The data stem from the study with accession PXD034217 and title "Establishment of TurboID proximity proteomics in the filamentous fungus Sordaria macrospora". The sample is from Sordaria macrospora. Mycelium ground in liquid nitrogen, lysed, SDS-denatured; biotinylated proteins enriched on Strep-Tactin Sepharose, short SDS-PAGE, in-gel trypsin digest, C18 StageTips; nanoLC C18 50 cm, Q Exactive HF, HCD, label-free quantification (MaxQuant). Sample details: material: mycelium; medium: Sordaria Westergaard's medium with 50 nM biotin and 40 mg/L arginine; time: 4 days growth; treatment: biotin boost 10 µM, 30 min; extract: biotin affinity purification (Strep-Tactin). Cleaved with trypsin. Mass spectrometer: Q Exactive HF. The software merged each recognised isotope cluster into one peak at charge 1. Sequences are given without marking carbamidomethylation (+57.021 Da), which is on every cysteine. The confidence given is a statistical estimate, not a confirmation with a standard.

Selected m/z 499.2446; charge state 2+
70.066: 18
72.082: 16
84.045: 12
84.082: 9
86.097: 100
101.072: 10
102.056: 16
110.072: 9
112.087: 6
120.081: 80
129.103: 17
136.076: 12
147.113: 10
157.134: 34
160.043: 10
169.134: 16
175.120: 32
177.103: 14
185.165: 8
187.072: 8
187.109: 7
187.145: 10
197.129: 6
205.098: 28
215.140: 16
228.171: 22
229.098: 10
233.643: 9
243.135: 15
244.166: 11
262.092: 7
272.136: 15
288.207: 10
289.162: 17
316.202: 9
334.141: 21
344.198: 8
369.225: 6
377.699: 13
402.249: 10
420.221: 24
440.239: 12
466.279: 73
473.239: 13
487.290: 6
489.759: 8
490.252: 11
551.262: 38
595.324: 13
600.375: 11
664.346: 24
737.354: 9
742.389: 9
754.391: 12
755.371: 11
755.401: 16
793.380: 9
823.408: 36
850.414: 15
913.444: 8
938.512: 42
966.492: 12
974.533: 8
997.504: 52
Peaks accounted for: 175.120 (y1) | 420.221 (y4) | 551.262 (y5) | 664.346 (y6) | 850.414 (y8) | 205.098 (b2) | 334.141 (b3) | 177.103 (a2) | 84.045 (E-H2O immonium) | 86.097 (L/I immonium) | 102.056 (E immonium) | 112.087 (R-NH3 immonium) | 120.081 (F immonium)
Match: FGELMSASR
Confidence: almost certain, 99%
Modified residues: none
Molecular formula: C42H68N12O14S
Calculated monoisotopic mass: 996.4699 Da
Backbone bonds with an ion: 6 of 8
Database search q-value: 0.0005
Source protein: ATP synthase subunit 5, mitochondrial (SMACR_02347, A0A8S8ZVN6)
Location: 132-140
Organism: Sordaria macrospora
Neutral mass: 996.475 Da